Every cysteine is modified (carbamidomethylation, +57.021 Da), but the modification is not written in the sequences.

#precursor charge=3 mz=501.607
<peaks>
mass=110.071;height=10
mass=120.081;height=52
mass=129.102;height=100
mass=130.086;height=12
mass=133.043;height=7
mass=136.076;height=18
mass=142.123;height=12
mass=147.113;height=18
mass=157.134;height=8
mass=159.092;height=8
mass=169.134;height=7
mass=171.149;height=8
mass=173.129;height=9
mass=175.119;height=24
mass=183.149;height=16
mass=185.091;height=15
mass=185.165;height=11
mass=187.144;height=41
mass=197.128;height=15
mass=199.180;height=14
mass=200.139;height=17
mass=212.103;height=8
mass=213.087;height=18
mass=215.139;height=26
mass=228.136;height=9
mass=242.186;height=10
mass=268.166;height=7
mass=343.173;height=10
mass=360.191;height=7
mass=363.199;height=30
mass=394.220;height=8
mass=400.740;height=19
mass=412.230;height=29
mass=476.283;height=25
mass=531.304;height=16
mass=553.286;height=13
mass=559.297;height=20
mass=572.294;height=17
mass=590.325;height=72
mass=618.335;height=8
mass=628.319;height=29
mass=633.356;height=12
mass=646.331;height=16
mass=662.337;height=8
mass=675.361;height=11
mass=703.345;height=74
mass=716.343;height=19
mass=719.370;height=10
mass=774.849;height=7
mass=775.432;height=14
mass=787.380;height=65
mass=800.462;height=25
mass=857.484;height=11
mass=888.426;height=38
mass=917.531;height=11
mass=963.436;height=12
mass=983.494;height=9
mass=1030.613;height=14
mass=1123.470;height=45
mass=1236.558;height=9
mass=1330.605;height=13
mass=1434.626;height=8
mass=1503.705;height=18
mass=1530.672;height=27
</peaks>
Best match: RAPSFSGPLNLSTR (99%)
PTMs: none; Molecular formula: C65H107N21O20; Share of listed intensity explained: 36%; Backbone bonds with an ion: 8 of 13; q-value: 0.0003; Precursor neutral mass: 1501.799 Da
Peak labels:
175.119,y1
363.199,y3
476.283,y4
590.325,y5
800.462,y7
857.484,y8
412.230,b4
559.297,b5
646.331,b6
703.345,b7
394.220,b4-H2O
628.319,b6-H2O
343.173,b7-H2O++
531.304,a5
618.335,a6
675.361,a7
268.166,internal-GPL
120.081,imm. F

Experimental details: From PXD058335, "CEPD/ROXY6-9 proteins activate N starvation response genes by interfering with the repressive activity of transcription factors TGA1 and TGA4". Sample from Arabidopsis thaliana. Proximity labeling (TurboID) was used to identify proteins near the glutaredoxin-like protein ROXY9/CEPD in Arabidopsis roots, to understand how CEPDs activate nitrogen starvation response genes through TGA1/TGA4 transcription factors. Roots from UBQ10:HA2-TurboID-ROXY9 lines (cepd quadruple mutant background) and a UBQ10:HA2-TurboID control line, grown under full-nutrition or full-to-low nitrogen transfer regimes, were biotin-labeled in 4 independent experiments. Roots labeled with 150 µM biotin for 1 h; streptavidin bead enrichment of biotinylated proteins, SDS-PAGE in-gel trypsin digest, C18 StageTip cleanup; nanoLC-MS/MS on Q Exactive HF, DDA top10 HCD. Experimental condition: strain: Col-0; material: root; treatment: biotin 150 µM, 1 h; extract: streptavidin pull-down of biotinylated proteins. The proteins had been digested by trypsin. Spectra were acquired on Q Exactive HF. Charge deconvolution was applied to those fragments whose charge was readable.